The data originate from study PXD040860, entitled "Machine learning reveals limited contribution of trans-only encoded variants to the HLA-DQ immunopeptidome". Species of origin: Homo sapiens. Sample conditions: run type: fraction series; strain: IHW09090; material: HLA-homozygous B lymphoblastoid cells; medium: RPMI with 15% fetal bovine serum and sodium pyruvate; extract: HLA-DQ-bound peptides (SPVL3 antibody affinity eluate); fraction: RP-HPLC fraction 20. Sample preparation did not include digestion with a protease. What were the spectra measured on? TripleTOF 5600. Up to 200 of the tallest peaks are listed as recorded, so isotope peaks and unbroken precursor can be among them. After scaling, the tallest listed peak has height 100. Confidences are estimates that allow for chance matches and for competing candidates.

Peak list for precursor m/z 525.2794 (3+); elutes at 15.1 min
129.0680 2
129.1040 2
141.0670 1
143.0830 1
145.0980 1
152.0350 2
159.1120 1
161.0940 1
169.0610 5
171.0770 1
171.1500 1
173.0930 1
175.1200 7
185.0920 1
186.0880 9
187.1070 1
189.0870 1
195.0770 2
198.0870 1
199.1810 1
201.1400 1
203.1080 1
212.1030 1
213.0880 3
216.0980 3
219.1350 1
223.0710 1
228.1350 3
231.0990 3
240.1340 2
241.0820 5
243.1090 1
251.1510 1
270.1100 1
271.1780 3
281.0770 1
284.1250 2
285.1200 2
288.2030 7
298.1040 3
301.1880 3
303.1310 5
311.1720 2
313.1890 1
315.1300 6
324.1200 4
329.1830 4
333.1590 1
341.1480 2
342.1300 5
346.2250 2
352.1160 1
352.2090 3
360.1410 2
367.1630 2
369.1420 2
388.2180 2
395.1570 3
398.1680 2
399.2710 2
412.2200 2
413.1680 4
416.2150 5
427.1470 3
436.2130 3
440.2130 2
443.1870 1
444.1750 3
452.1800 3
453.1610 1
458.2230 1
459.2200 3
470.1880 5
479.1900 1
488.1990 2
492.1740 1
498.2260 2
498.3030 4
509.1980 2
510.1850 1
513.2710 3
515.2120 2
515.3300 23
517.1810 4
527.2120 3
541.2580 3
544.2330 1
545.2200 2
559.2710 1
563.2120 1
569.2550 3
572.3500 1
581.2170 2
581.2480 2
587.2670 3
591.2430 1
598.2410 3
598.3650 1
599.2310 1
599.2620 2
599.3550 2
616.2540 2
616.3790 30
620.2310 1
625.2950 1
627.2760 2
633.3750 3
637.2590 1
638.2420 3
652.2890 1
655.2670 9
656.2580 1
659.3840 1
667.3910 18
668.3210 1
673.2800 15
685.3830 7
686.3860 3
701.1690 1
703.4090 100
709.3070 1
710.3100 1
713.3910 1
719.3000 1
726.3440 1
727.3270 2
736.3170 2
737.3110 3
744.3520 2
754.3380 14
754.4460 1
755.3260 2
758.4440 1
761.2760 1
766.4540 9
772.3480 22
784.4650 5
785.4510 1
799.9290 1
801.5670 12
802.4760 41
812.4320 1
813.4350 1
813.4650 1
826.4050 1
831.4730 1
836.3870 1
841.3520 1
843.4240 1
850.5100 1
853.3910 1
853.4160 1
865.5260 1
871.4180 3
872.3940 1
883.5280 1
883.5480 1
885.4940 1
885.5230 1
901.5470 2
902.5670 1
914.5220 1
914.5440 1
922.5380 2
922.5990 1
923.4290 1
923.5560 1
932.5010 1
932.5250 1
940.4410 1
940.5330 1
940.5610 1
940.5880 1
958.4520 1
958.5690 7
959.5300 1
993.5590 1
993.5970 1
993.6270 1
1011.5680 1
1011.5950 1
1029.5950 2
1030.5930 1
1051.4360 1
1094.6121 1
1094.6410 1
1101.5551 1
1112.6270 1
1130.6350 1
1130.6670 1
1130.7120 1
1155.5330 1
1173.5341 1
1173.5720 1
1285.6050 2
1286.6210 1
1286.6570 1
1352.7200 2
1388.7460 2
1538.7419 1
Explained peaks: y1 +R = 175.1200, y2 +I = 288.2030, y4 +NL = 515.3300, y5 +T = 616.3790, y6 +S = 703.4090, y6++ = 352.2090, y7 +V = 802.4760, y8 +V = 901.5470, y9 +G = 958.5690, y13 = 1388.7460, b2 +GQ = 186.0880, b3 +E = 315.1300, b4 +E = 444.1750, b5 +T = 545.2200, b6 +A = 616.2540, b7 +G = 673.2800, b8 +V = 772.3480, b9 +V = 871.4180, b10 +S = 958.4520, b12 +TN = 1173.5341, y2-NH3 = 271.1780, y4-NH3 = 498.3030, y5-H2O = 598.3650, y5-NH3 = 599.3550, y7-H2O = 784.4650, y7-NH3 = 785.4510, y8-H2O = 883.5280, y9-H2O = 940.5610, y10-H2O = 1011.5950, b2-NH3 = 169.0610, b3-NH3 = 298.1040, b4-NH3 = 427.1470, b5-H2O = 527.2120, b6-H2O = 598.2410, b6-NH3 = 599.2310, b7-H2O = 655.2670, b7-NH3 = 656.2580, b8-H2O = 754.3380, b8-NH3 = 755.3260, b10-H2O = 940.4410, b12-H2O = 1155.5330, a8 = 744.3520, a9 = 843.4240, int TA-CO = 145.0980, int VS-CO = 159.1120, int ST-CO = 161.0940, int ST-H2O = 171.0770, int TA = 173.0930, int VS = 187.1070, int ST = 189.0870, int TN-H2O = 198.0870, int ET-H2O = 213.0880, int TN = 216.0980, int NL = 228.1350, int ET = 231.0990, int STN-H2O = 285.1200, int STN = 303.1310, int TNL-H2O = 311.1720, int TNL = 329.1830, int EET-H2O = 342.1300, int EET = 360.1410, int STNL = 416.2150, int QEET = 488.1990
Suggested sequence: GQEETAGVVSTNLIR - almost certain
Modifications: none; Monoisotopic mass: 1572.8107 Da; Bonds covered: 13 of 14; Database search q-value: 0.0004; Species: Homo sapiens; Residues the ladder does not order: G1-Q2